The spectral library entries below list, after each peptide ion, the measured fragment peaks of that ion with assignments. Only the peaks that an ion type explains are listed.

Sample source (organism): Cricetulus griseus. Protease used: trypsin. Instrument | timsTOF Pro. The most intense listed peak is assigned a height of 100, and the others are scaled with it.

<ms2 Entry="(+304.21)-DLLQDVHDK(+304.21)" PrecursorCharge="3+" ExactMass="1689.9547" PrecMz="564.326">
<mz_values>110.0720 305.2140 357.1770 420.2420 505.3330 533.3240 566.3450 618.4130 646.4100 703.4020 774.4690 889.4910</mz_values>
<intensity_values>100 8 2 30 11 42 29 4 30 11 4 25</intensity_values>
<label>"immonium H" "tag ion" "int(LQD)" "b1" "a2" "b2" "y2" "a3" "b3" "y3" "b4" "b5"</label>
</ms2>
Confidence: 99%

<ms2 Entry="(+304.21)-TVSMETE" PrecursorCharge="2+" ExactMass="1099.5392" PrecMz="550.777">
<mz_values>104.0540 148.0620 231.0980 305.2140 360.1410 406.2620 477.3360 487.3170 505.3320 564.3610 574.3510 592.3610 695.4040 705.3850 723.4000 824.4530 852.4530</mz_values>
<intensity_values>9 52 3 8 5 35 10 6 42 19 32 100 14 10 40 9 9</intensity_values>
<label>"immonium M" "y1" "y2-H2O" "tag ion" "y3-H2O" "b1" "a2" "b2-H2O" "b2" "a3" "b3-H2O" "b3" "a4" "b4-H2O" "b4" "a5" "b5"</label>
</ms2>
Confidence: 95%